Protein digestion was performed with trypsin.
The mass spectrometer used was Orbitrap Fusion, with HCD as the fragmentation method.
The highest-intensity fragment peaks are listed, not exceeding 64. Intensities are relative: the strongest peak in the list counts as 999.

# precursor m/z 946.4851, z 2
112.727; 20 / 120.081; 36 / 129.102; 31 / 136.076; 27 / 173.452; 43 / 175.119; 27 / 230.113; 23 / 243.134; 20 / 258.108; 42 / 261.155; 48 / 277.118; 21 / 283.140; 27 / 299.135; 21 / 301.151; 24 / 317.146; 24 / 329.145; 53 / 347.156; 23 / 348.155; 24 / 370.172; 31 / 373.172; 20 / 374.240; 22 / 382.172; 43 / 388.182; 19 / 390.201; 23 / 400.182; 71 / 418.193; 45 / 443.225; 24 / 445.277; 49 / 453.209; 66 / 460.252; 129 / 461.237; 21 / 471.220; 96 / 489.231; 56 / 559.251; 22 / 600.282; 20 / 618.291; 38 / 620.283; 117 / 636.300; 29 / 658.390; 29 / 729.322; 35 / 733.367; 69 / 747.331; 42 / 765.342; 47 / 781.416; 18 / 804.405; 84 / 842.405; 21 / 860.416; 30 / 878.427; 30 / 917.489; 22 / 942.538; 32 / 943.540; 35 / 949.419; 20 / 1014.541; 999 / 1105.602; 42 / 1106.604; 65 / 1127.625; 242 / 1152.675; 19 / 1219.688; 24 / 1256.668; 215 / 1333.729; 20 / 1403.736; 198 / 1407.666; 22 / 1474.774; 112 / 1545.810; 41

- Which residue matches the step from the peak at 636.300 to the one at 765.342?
  The separation is 129.042, consistent with glutamate (E) at residue mass 129.043.

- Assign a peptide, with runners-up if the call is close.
  #1 TSSAAAFELPIALC[+57.0215]PSTR (secure)

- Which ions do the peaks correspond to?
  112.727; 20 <n/a> / 120.081; 36 <Imm-F> / 129.102; 31 <n/a> / 136.076; 27 <n/a> / 173.452; 43 <n/a> / 175.119; 27 <y1> / 230.113; 23 <int. SAA> / 243.134; 20 <int. EL> / 258.108; 42 <b3-H2O> / 261.155; 48 <n/a> / 277.118; 21 <int. FE> / 283.140; 27 <n/a> / 299.135; 21 <n/a> / 301.151; 24 <int. SAAA> / 317.146; 24 <int. SSAA> / 329.145; 53 <b4-H2O> / 347.156; 23 <b4> / 348.155; 24 <int. AFE> / 370.172; 31 <n/a> / 373.172; 20 <n/a> / 374.240; 22 <n/a> / 382.172; 43 <n/a> / 388.182; 19 <n/a> / 390.201; 23 <a5> / 400.182; 71 <b5-H2O> / 418.193; 45 <b5> / 443.225; 24 <y4-NH3> / 445.277; 49 <n/a> / 453.209; 66 <n/a> / 460.252; 129 <y4> / 461.237; 21 <a6> / 471.220; 96 <b6-H2O> / 489.231; 56 <b6> / 559.251; 22 <n/a> / 600.282; 20 <n/a> / 618.291; 38 <b7-H2O> / 620.283; 117 <y5> / 636.300; 29 <b7> / 658.390; 29 <n/a> / 729.322; 35 <n/a> / 733.367; 69 <y6> / 747.331; 42 <b8-H2O> / 765.342; 47 <b8> / 781.416; 18 <n/a> / 804.405; 84 <y7> / 842.405; 21 <n/a> / 860.416; 30 <b9-H2O> / 878.427; 30 <b9> / 917.489; 22 <y8> / 942.538; 32 <n/a> / 943.540; 35 <n/a> / 949.419; 20 <n/a> / 1014.541; 999 <y9> / 1105.602; 42 <n/a> / 1106.604; 65 <n/a> / 1127.625; 242 <y10> / 1152.675; 19 <n/a> / 1219.688; 24 <n/a> / 1256.668; 215 <y11> / 1333.729; 20 <n/a> / 1403.736; 198 <y12> / 1407.666; 22 <n/a> / 1474.774; 112 <y13> / 1545.810; 41 <y14>